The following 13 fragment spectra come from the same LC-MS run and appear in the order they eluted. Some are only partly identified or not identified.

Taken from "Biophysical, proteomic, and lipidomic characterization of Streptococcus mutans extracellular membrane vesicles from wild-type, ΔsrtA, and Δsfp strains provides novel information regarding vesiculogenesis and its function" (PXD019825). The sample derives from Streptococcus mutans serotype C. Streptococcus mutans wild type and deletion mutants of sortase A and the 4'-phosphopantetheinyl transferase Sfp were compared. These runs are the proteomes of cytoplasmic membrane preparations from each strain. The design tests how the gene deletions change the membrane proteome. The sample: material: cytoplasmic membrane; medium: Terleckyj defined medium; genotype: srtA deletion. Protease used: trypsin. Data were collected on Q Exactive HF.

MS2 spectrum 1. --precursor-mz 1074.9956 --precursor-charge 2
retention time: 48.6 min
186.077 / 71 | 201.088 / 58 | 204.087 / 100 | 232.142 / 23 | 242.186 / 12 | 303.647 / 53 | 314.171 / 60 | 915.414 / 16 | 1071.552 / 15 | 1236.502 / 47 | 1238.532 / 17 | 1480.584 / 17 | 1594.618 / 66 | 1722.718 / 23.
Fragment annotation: y(2) +GR (232.14), y(13) (1480.58), y(14) +N (1594.62), y(15) +K (1722.72), b(2) +EA (201.09), b(3) +I (314.17), b(10) (1071.55), int. LK (242.19)
Candidate: EAILKNEDGTYAYYGNDGR
Assignment confidence: 90%
Chemical formula: C93H137N25O34
Explained intensity: 47%
Cleavages seen: 7 of 18
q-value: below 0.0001
Protein's organism: Streptococcus mutans

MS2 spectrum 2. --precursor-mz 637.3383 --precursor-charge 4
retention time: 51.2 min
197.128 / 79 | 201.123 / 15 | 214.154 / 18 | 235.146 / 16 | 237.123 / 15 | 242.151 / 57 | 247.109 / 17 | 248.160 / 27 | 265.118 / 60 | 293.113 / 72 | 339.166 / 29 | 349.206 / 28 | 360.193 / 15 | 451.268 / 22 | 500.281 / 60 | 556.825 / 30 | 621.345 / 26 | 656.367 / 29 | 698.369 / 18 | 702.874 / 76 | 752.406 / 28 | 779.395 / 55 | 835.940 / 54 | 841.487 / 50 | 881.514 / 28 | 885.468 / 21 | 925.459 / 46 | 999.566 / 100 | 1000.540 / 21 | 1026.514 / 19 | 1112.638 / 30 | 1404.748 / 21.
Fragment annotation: y(2) +TK (248.16), y(3) +T (349.21), y(6) +GHL (656.37), y(8) +GK (841.49), y(10) +GT (999.57), y(10)++ (500.28), y(11) +I (1112.64), y(11)++ (556.83), y(12)++ +E (621.35), y(13) +Y (1404.75), y(13)++ (702.87), y(14)++ +V (752.41), b(2) +QL (242.15), b(3)-NH3 (339.17), b(4)-H2O (451.27), b(8)-NH3 (925.46), b(9)-NH3 (1026.51), a(2) (214.15), int. TV (201.12), int. YE-CO (265.12), int. YE (293.11)
Candidate: QLNLKETDTVYEIGTGKGHLTTK
Assignment confidence: 90%
Chemical formula: C111H184N30O38
Explained intensity: 71%
Cleavages seen: 10 of 22
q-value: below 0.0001
Protein's organism: Streptococcus mutans

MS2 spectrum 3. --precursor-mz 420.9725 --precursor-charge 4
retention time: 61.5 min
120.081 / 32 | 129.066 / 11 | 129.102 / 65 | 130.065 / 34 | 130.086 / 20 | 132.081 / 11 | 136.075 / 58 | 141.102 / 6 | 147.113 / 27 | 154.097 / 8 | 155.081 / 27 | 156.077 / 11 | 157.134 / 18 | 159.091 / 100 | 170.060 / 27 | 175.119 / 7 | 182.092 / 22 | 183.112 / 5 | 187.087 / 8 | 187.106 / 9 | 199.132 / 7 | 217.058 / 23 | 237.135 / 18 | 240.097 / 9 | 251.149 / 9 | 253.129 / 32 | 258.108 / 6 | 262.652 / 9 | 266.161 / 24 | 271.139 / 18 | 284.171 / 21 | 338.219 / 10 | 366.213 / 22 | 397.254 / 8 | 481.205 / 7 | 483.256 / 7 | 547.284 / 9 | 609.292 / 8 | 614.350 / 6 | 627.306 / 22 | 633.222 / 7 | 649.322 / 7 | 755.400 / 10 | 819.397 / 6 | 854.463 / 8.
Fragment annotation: y(1) +K (147.11), y(2) +H (284.17), y(3) +L (397.25), y(3)++ (199.13), y(5) +DD (627.31), y(6) +K (755.40), y(7) +V (854.46), y(10)++ +WEQ (649.32), b(3) +QAA (271.14), y(1)-H2O (129.10), y(1)-NH3 (130.09), y(2)-H2O (266.16), y(5)-H2O (609.29), y(8)-NH3++ (483.26), y(9)-H2O++ (547.28), b(2)-H2O (182.09), b(3)-H2O (253.13), b(4)-H2O (366.21), int. EQ-H2O (240.10), int. LH (251.15), int. EQ (258.11), int. DDLH (481.21), imm(W) (159.09)
Candidate: QAALWEQVKDDLHK
Assignment confidence: 99%
Chemical formula: C75H117N21O23
Explained intensity: 57%
Cleavages seen: 8 of 13
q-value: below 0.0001
Protein's organism: Streptococcus mutans

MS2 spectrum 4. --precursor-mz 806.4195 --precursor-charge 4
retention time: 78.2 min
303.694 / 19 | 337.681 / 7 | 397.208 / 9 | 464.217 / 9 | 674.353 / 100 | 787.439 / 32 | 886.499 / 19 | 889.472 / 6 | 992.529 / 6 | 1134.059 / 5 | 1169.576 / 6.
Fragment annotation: y(6)++ (337.68), y(7) +I (787.44), b(6) (674.35)
Candidate: M(+15.99)IVLNSPSNPTGM(+15.99)IYSKKELEAIGNWAVK
Assignment confidence: 60%
Runners-up: LSQVKDHLAQTVEKAEASTNDAVIPLGEMK [15%]
More than one peptide fits the precursor and some of the fragments.

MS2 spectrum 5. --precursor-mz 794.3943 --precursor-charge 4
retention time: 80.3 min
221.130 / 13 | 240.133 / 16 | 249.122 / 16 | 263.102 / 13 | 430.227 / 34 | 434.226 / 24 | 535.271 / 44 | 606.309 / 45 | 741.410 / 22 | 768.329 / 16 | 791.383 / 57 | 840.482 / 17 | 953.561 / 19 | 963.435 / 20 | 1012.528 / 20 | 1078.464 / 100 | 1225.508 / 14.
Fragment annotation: y(4) (434.23), y(5) +T (535.27), y(6) +A (606.31), y(8) +GQ (791.38), y(10) +GD (963.44), y(11) +D (1078.46), b(7) (741.41), b(8) +V (840.48), b(9) +I (953.56), b(2)-H2O (240.13), int. TF-CO (221.13), int. TF (249.12), int. FD (263.10)
Candidate: EKGALELVIKPYDTYQTFDGDGQATSAEK
Assignment confidence: 90%
Chemical formula: C140H216N34O50
Explained intensity: 83%
Cleavages seen: 9 of 28
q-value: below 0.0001
Protein's organism: Streptococcus mutans

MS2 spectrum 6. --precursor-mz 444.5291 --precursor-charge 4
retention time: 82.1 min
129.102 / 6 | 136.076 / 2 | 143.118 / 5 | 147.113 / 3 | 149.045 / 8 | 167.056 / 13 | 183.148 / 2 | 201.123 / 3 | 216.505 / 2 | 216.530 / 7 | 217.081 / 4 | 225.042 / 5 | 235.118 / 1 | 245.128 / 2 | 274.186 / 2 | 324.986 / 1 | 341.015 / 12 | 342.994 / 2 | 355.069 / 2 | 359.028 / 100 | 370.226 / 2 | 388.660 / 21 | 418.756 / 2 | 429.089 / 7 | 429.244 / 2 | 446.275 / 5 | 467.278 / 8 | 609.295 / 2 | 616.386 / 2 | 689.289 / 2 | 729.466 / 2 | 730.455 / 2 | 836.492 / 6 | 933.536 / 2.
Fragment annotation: y(1) +K (147.11), y(6)++ (370.23), y(7) +P (836.49), y(7)++ (418.76), y(8) +P (933.54), y(8)++ (467.28), b(4) (446.28), b(6) +IG (616.39), b(7) +L (729.47), y(1)-H2O (129.10), b(4)-NH3 (429.24)
Candidate: KFGLIGLLPPHIQTLK
Assignment confidence: 90%
Chemical formula: C86H143N21O19
Explained intensity: 16%
Cleavages seen: 7 of 15
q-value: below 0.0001
Protein's organism: Streptococcus mutans

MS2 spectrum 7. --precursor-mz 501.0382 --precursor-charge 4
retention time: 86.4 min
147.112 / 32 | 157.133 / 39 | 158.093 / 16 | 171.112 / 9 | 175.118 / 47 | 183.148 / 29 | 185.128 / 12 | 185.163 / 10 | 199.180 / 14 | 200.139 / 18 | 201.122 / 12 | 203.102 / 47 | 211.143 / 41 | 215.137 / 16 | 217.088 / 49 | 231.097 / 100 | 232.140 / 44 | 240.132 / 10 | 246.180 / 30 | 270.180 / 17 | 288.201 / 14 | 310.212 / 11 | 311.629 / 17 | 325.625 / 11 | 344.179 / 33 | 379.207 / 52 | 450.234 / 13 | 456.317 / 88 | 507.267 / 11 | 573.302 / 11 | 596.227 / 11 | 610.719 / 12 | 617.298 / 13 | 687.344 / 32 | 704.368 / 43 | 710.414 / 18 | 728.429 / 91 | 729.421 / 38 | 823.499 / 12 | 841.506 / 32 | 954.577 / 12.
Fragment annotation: y(1) +K (147.11), y(2) +V (246.18), y(4) +PI (456.32), y(7) +GNT (728.43), y(8) +I (841.51), b(2) +AK (200.14), b(6) (704.37), y(5)-H2O++ (270.18), y(7)-H2O (710.41), y(8)-H2O (823.50), b(5)-NH3 (573.30), b(6)-NH3 (687.34), b(6)-NH3++ (344.18), int. PIV (310.21)
Candidate: AKIYNNITELIGNTPIVK
Assignment confidence: 90%
Chemical formula: C91H153N23O27
Explained intensity: 40%
Cleavages seen: 7 of 17
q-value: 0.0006
Protein's organism: Streptococcus mutans

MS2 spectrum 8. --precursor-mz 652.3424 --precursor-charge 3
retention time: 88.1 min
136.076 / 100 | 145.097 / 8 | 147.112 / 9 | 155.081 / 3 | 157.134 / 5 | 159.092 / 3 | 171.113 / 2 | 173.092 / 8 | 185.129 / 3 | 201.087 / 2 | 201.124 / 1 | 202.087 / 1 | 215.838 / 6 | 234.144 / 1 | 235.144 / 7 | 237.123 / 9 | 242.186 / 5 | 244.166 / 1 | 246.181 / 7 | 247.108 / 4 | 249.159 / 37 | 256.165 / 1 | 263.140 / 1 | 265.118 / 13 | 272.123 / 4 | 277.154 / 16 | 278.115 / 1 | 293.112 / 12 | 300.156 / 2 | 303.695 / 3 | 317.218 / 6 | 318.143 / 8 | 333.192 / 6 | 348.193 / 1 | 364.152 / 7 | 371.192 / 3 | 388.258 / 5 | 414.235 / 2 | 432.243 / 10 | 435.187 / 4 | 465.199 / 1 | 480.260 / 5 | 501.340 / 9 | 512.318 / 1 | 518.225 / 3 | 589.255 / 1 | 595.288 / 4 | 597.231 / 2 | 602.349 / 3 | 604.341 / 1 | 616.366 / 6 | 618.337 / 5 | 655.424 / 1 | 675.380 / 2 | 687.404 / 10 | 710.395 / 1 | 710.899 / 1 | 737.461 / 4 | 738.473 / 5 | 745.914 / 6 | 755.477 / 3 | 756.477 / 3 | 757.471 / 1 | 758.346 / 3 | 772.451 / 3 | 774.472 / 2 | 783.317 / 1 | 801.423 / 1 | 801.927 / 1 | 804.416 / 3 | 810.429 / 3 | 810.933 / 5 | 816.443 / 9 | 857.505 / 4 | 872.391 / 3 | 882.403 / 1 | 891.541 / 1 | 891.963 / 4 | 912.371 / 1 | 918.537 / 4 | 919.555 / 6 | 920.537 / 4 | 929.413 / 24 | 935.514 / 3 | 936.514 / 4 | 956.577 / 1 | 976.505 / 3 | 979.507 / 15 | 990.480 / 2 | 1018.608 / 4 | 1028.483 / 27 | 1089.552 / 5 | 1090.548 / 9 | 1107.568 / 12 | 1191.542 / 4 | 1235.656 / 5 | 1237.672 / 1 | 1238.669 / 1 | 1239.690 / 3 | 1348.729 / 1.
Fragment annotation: y(1) +K (147.11), y(2) +V (246.18), y(3) +A (317.22), y(4) +A (388.26), y(5) +L (501.34), y(6) +D (616.37), y(7) +A (687.40), y(8) +E (816.44), y(9) +Y (979.51), y(10) +Q (1107.57), y(11) +K (1235.66), y(11)++ (618.34), y(12) +L (1348.73), y(13)++ +A (710.40), y(14)++ +A (745.91), y(15)++ +E (810.43), y(16)++ +Y (891.96), b(2) +AT (173.09), b(4) +YE (465.20), b(9) (976.51), y(10)-H2O (1089.55), y(10)-NH3 (1090.55), y(15)-H2O++ (801.42), y(15)-NH3++ (801.93), b(2)-H2O (155.08), b(3)-H2O (318.14), b(5)-H2O (518.23), b(6)-H2O (589.26), a(2) (145.10), int. AL-CO (157.13), int. AV (171.11), int. AL (185.13), int. EA (201.09), int. TY-CO (237.12), int. LK (242.19), int. TY-H2O (247.11), int. AAL (256.17), int. TY (265.12), int. EAA (272.12), int. YE (293.11), int. ADL (300.16), int. YEA (364.15), int. ADLA (371.19), int. YEAA (435.19), imm(Y) (136.08), y(13)++ isotope (710.90), y(15)++ isotope (810.93)
Candidate: ATYEAALKQYEADLAAVK
Assignment confidence: 99%
Chemical formula: C88H139N21O29
Explained intensity: 58%
Cleavages seen: 16 of 17
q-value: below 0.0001
Another precursor seems to contribute: RVVVSLTYVYGIGLPTSK (3+, m/z 651.38): y(2) (234.14), y(4) (432.24), y(6) (602.35), b(7) (755.48), y(8) (772.45), b(8) (918.54), y(9) (935.51)

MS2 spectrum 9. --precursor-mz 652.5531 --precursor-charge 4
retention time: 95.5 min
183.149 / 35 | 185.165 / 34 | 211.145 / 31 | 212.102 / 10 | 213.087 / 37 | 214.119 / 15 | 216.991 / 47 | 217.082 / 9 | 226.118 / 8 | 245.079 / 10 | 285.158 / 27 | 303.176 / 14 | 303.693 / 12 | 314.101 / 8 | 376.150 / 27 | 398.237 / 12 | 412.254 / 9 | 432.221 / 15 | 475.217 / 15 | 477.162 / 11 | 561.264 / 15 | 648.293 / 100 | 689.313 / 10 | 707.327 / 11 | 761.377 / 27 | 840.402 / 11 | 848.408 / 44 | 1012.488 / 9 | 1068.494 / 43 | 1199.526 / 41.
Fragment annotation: y(2) +QR (303.18), y(3) +E (432.22), y(4) +E (561.26), y(5) +S (648.29), y(6) +L (761.38), y(7) +S (848.41), y(9) +GY (1068.49), y(10) +M (1199.53), b(6) (707.33), b(6)-H2O (689.31), a(2) (185.17), int. PD (213.09), int. ES (217.08), int. QP (226.12), int. DE (245.08), int. PDY (376.15), int. PDYV (475.22)
Candidate: VIDESYVQPDYVMGYSLSEEQR
Assignment confidence: 90%
Chemical formula: C114H171N27O41S
Explained intensity: 66%
Cleavages seen: 9 of 21
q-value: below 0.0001

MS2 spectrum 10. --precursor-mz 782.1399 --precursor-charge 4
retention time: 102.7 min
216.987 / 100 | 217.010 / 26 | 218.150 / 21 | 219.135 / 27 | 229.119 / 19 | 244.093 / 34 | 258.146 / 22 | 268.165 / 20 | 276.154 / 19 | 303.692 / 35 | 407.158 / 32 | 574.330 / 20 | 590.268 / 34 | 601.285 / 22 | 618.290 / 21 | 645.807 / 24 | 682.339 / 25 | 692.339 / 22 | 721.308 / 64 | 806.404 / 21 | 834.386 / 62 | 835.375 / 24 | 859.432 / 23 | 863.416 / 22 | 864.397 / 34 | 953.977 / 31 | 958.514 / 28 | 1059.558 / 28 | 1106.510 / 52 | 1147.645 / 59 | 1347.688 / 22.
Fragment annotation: y(2) +EK (276.15), y(6) (692.34), y(8) +GD (864.40), y(19)++ (953.98), b(5) (601.29), b(7) +VY (863.42), b(10) +AGD (1106.51), y(2)-H2O (258.15), b(6)-H2O (682.34), int. AGD (244.09), int. YAGD (407.16)
Candidate: QEIETVYAGDIAAAVGLKETTTGDSLTDEK
Assignment confidence: 60%

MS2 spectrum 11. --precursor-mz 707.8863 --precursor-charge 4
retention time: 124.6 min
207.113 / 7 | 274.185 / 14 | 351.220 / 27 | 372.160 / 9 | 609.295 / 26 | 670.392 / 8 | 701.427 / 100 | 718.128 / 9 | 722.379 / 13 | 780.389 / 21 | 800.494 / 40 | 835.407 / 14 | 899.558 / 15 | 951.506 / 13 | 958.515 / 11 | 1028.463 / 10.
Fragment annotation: y(6) (701.43), y(6)++ (351.22), y(7) +V (800.49), y(8) +V (899.56), b(3) +AYH (372.16), b(9) (1028.46), b(15)++ (835.41), a(2) (207.11)
Candidate: AYHDLEDALKDIDAVLFVVPTKVTR
Assignment confidence: 90%
Chemical formula: C129H206N32O39
Explained intensity: 66%
Cleavages seen: 6 of 24
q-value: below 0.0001
Protein's organism: Streptococcus mutans

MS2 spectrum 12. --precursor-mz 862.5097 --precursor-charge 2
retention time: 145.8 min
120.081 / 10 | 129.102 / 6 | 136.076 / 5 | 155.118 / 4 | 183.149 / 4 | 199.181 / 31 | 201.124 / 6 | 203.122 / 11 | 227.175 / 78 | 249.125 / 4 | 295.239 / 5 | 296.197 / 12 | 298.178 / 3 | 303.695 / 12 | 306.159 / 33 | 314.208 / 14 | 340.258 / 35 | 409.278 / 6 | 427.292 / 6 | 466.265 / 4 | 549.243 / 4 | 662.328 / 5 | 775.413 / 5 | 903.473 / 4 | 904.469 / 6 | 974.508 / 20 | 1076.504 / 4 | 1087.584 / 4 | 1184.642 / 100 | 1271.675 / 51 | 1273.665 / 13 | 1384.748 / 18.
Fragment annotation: y(2) +MR (306.16), y(4) +QD (549.24), y(5) +I (662.33), y(6) +I (775.41), y(7) +Q (903.47), y(8) +A (974.51), y(9) +I (1087.58), y(10) +P (1184.64), y(11) +S (1271.68), y(12) +L (1384.75), b(2) +LL (227.18), b(3) +L (340.26), a(2) (199.18), int. LS (201.12), int. LLS-H2O (296.20), int. LSP (298.18), int. LLS (314.21), int. LLLS (427.29)
Candidate: LLLLSPIAQIIQDMR
Assignment confidence: 99%
Chemical formula: C78H138N20O21S
Explained intensity: 82%
Cleavages seen: 11 of 14
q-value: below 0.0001
Protein's organism: Streptococcus mutans

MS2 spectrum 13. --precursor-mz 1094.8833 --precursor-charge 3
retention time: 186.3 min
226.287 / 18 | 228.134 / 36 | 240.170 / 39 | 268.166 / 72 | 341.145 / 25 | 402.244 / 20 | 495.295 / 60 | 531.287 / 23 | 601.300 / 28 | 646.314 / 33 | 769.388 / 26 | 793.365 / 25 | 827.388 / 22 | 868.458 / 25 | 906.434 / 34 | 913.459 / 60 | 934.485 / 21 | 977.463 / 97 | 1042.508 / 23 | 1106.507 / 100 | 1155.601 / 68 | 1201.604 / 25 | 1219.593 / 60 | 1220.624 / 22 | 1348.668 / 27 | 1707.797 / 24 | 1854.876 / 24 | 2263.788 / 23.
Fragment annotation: y(3) +LNR (402.24), y(4) +E (531.29), y(5) +D (646.31), y(6) +M(+15.99) (793.37), y(7) +L (906.43), y(8) +A (977.46), y(9) +E (1106.51), y(10) +L (1219.59), y(15) (1707.80), y(16) +F (1854.88), b(2) +NL (228.13), b(5) +PGI (495.30), y(10)-CH4SO (1155.60), y(10)-H2O (1201.60), y(10)-H2O++ (601.30), y(18)-NH3++ (1042.51), int. LPG (268.17), int. PQD (341.15)
Candidate: NLPGIPQDFLSVFFTTSAQLEALM(+15.99)DELNR
Assignment confidence: 90%
Chemical formula: C147H228N36O47S
Explained intensity: 73%
Cleavages seen: 12 of 28
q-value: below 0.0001
Protein's organism: Streptococcus mutans